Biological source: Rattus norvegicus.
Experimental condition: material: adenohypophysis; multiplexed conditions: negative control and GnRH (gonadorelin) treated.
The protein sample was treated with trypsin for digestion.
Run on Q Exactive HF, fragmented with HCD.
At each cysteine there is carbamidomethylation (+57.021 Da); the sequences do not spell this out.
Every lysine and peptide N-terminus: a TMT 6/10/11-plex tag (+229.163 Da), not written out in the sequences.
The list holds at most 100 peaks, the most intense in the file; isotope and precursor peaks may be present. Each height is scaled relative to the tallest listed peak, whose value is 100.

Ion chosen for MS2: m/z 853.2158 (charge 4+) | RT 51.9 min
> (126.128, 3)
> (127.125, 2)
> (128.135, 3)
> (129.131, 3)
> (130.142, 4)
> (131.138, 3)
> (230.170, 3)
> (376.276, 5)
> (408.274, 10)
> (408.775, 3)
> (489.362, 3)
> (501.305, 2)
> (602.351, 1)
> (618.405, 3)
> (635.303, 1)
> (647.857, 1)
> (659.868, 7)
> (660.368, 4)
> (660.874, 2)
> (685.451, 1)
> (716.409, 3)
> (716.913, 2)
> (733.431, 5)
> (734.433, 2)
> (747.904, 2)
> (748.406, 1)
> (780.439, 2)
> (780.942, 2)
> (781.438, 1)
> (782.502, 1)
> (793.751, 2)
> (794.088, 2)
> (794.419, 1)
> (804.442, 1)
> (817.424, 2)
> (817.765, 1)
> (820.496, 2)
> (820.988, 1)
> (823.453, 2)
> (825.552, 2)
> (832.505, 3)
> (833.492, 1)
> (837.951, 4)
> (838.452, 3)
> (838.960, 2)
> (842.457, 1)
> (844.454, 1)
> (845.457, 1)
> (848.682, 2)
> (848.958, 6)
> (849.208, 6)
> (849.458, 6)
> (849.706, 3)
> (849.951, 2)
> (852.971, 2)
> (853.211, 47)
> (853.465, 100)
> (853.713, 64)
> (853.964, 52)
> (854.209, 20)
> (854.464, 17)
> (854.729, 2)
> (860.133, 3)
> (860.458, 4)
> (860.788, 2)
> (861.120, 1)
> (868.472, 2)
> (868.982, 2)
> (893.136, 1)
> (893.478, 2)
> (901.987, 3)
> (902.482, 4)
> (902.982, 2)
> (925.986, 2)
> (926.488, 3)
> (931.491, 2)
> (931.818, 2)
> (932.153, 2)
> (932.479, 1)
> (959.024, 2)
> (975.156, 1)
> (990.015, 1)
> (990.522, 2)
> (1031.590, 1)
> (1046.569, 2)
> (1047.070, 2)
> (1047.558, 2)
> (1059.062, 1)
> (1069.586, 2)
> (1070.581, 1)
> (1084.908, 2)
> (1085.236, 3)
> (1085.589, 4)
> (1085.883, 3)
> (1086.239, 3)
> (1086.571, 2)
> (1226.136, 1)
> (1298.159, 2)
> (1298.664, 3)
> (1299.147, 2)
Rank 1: no peptide assigned